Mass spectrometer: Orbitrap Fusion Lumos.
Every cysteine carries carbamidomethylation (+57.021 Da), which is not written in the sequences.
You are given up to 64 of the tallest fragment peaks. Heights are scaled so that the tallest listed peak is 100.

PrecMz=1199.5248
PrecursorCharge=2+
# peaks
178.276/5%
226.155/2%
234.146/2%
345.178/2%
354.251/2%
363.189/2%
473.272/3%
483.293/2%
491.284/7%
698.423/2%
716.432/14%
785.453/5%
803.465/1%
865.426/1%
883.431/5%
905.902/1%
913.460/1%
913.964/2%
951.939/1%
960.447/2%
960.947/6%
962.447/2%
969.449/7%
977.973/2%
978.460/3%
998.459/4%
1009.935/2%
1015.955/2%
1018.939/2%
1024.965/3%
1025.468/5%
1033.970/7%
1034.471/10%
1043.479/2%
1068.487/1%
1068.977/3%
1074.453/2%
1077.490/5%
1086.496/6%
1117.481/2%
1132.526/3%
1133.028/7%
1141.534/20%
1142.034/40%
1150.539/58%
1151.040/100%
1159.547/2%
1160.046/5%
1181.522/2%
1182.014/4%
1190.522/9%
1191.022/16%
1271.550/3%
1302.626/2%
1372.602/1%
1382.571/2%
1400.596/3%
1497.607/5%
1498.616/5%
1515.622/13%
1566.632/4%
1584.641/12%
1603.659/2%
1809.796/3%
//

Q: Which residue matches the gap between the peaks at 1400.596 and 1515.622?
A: A difference of 115.026 is observed; it matches aspartate (D), residue mass 115.027.

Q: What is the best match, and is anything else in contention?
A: ESEEGNPVRGSEEDS[Phospho]PKKESK - near certain

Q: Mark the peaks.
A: PK internal = 226.155; y2 = 234.146; y3-H2O = 345.178; PKK internal = 354.251; y3 = 363.189; y4-H2O = 473.272; PKKE internal = 483.293; y4 = 491.284; y6-H2O = 698.423; y6 = 716.432; y7-H3PO4 = 785.453; y7-H2O = 865.426; y7 = 883.431; y17-H3PO4²⁺ = 913.460; y17-H3PO4²⁺ isotope = 913.964; y17²⁺ = 962.447; b18-H3PO4²⁺ = 969.449; y18-H3PO4²⁺ = 977.973; y18-H3PO4²⁺ isotope = 978.460; b9 = 998.459; b19-H3PO4²⁺ = 1033.970; b19-H3PO4²⁺ isotope = 1034.471; b19-NH3²⁺ = 1074.453; b20-H3PO4²⁺ = 1077.490; p-H3PO4²⁺ = 1150.539; p-H3PO4²⁺ isotope = 1151.040; p-H2O²⁺ = 1190.522; p-NH3²⁺ = 1191.022; b12 = 1271.550; y12-H3PO4 = 1302.626; a13 = 1372.602; b13 = 1400.596; b14-H2O = 1497.607; b14-H2O isotope = 1498.616; b14 = 1515.622; b15-H3PO4 = 1584.641; b17-H3PO4 = 1809.796